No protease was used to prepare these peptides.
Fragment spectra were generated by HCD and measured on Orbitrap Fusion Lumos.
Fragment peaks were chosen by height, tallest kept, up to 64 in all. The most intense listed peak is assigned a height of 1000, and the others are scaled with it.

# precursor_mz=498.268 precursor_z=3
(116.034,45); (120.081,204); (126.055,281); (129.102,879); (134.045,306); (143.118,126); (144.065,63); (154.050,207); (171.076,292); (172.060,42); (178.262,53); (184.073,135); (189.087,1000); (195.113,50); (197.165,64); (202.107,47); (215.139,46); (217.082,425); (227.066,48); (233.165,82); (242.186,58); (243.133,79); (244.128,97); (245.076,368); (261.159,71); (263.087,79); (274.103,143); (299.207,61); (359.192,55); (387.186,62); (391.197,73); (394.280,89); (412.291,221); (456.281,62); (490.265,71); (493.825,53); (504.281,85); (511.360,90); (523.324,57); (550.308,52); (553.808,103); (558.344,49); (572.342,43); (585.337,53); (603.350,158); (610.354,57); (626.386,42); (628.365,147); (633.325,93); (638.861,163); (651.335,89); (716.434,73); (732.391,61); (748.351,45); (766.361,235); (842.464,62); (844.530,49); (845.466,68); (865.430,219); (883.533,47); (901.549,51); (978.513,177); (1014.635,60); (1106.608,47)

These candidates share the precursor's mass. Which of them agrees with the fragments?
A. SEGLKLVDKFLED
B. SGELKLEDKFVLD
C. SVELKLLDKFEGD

Option A.

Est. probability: 99%
Identified fragments: 134.045: y1, 263.087: y2, 651.335: y5, 766.361: y6, 865.430: y7, 978.513: y8, 1106.608: y9, 553.808: y9(2+), 610.354: y10(2+), 638.861: y11(2+), 217.082: b2, 274.103: b3, 387.186: b4, 628.365: b6, 842.464: b8, 116.034: y1-H2O, 245.076: y2-H2O, 633.325: y5-H2O, 748.351: y6-H2O, 550.308: b10-H2O(2+), 189.087: a2, 359.192: a4, 215.139: int LE-CO, 233.165: int FL-CO, 242.186: int LK, 243.133: int LE, 244.128: int DK, 261.159: int FL, 299.207: int GLK, 391.197: int DKF, 412.291: int GLKL, 456.281: int KLVD, 490.265: int VDKF, 504.281: int DKFL, 120.081: immonium F